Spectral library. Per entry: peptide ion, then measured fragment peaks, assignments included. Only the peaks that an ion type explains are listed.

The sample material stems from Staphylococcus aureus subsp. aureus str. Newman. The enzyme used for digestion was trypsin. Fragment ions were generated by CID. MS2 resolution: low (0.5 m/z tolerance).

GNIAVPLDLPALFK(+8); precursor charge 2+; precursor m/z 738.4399
339.16 = 5 "b4-NH3", 356.22 = 3 "b4", 427.28 = 4 "a5", 438.26 = 12 "b5-NH3", 455.30 = 25 "b5",
511.40 = 2 "y9²⁺", 560.85 = 2 "y10²⁺", 583.46 = 3 "y5", 811.47 = 2 "y7", 893.65 = 3 "b9",
1021.75 = 100 "y9", 1120.78 = 9 "y10", 1191.91 = 3 "y11"
Conf.: near certain, 99%

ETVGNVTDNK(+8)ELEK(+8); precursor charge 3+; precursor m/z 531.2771
312.24 = 3 "b3-H2O", 369.25 = 4 "b4-H2O", 446.24 = 5 "y7²⁺", 454.55 = 35 "y12³⁺", 483.31 = 6 "b5-H2O",
496.78 = 30 "y8²⁺", 546.33 = 34 "y9²⁺", 582.39 = 10 "b6-H2O", 603.27 = 17 "y10²⁺", 631.89 = 100 "y11²⁺",
681.52 = 18 "y12²⁺"
Conf.: near certain, 99%